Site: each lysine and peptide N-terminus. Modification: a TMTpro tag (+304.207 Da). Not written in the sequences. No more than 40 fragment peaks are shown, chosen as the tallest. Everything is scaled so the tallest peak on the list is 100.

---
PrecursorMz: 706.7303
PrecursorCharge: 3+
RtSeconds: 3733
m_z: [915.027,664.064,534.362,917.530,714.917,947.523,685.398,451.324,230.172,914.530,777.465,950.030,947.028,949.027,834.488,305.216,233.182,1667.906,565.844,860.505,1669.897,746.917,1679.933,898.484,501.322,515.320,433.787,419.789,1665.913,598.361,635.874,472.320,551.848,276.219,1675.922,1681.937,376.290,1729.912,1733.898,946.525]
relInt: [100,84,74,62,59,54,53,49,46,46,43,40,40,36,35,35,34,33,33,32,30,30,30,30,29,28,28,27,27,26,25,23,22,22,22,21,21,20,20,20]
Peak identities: 305.22 cleaved tag, 433.79 b2++, 451.32 y1, 515.32 b3++, 534.36 y2-CH4SO, 565.84 b4++, 598.36 y2, 685.40 precursor-CH4SO+++, 777.47 y4-CH4SO
Leading candidate: KEYTM(+15.99)GWM(+15.99)K - good, 90%
Mods: oxidation on M5 and oxidation on M8
Formula: C77[13C]21H155N15[15N]6O25S2
Precursor error: +10.4 ppm
Matched intensity: 25%
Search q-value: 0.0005
Protein match: NAD-dependent protein deacetylase sirtuin-2 (Sirt2, Q8VDQ8)
Organism: Mus musculus
Precursor neutral mass: 2117.169 Da
Residues whose order the peaks leave open: K1-E2, M5-W7

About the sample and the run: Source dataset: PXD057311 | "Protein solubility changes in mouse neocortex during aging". Species: Mus musculus. Sample conditions: run type: fraction series; material: neocortex; fraction: basic pH fraction 20. Protease used: trypsin. Fragmentation by HCD; spectra measured on Orbitrap Exploris 480.